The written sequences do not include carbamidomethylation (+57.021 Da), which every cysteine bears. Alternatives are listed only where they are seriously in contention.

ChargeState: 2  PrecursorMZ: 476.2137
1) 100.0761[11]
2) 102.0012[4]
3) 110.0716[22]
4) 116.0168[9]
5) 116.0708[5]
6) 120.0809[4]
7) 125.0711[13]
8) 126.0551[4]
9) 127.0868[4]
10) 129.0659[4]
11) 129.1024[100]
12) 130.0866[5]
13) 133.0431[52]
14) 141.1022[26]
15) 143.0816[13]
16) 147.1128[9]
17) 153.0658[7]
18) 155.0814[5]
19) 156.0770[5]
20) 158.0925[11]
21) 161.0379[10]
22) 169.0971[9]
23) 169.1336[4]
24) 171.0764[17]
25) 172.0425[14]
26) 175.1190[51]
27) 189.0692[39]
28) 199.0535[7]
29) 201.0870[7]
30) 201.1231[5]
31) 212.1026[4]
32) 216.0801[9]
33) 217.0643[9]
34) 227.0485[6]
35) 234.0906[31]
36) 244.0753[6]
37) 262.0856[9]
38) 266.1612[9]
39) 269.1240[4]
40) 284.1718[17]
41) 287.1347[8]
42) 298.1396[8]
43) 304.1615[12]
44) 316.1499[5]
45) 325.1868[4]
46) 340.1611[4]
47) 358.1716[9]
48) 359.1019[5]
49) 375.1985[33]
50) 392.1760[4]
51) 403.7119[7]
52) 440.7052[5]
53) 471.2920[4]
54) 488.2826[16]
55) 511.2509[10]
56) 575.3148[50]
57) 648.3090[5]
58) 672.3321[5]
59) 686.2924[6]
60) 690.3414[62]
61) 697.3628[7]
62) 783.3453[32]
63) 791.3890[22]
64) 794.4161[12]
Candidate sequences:
1. CTDSLAER	0.99
Calculated monoisotopic mass: 950.4127 Da | Error: +0.1 ppm | Intensity explained: 44% | Cleavages seen: 7 of 7 | Taxon: Equus caballus | Observed mass: 950.413 Da | Peptide ends: one end was not made by the enzyme | Order taken from the database: none
Assignments:
1) 100.0761[11] = unknown
2) 102.0012[4] = unknown
3) 110.0716[22] = unknown
4) 116.0168[9] = unknown
5) 116.0708[5] = unknown
6) 120.0809[4] = unknown
7) 125.0711[13] = unknown
8) 126.0551[4] = unknown
9) 127.0868[4] = unknown
10) 129.0659[4] = unknown
11) 129.1024[100] = unknown
12) 130.0866[5] = unknown
13) 133.0431[52] = a1+
14) 141.1022[26] = unknown
15) 143.0816[13] = unknown
16) 147.1128[9] = unknown
17) 153.0658[7] = unknown
18) 155.0814[5] = unknown
19) 156.0770[5] = unknown
20) 158.0925[11] = y1-NH3+
21) 161.0379[10] = unknown
22) 169.0971[9] = unknown
23) 169.1336[4] = unknown
24) 171.0764[17] = unknown
25) 172.0425[14] = unknown
26) 175.1190[51] = y1+
27) 189.0692[39] = unknown
28) 199.0535[7] = unknown
29) 201.0870[7] = int. AE
30) 201.1231[5] = int. SL
31) 212.1026[4] = unknown
32) 216.0801[9] = unknown
33) 217.0643[9] = unknown
34) 227.0485[6] = unknown
35) 234.0906[31] = a2+
36) 244.0753[6] = b2-H2O+
37) 262.0856[9] = b2+
38) 266.1612[9] = unknown
39) 269.1240[4] = unknown
40) 284.1718[17] = unknown
41) 287.1347[8] = y2-NH3+
42) 298.1396[8] = int. DSL-H2O
43) 304.1615[12] = y2+
44) 316.1499[5] = int. DSL
45) 325.1868[4] = unknown
46) 340.1611[4] = unknown
47) 358.1716[9] = y3-NH3+
48) 359.1019[5] = b3-H2O+
49) 375.1985[33] = y3+
50) 392.1760[4] = unknown
51) 403.7119[7] = unknown
52) 440.7052[5] = unknown
53) 471.2920[4] = unknown
54) 488.2826[16] = y4+
55) 511.2509[10] = unknown
56) 575.3148[50] = y5+
57) 648.3090[5] = unknown
58) 672.3321[5] = y6-H2O+
59) 686.2924[6] = unknown
60) 690.3414[62] = y6+
61) 697.3628[7] = unknown
62) 783.3453[32] = unknown
63) 791.3890[22] = y7+
64) 794.4161[12] = unknown

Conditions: The sample was sourced from Equus caballus. Sample conditions: material: synovial fluid; extract: native (no depletion). The proteins underwent trypsin digestion. The mass spectrometer used for acquisition was Q Exactive.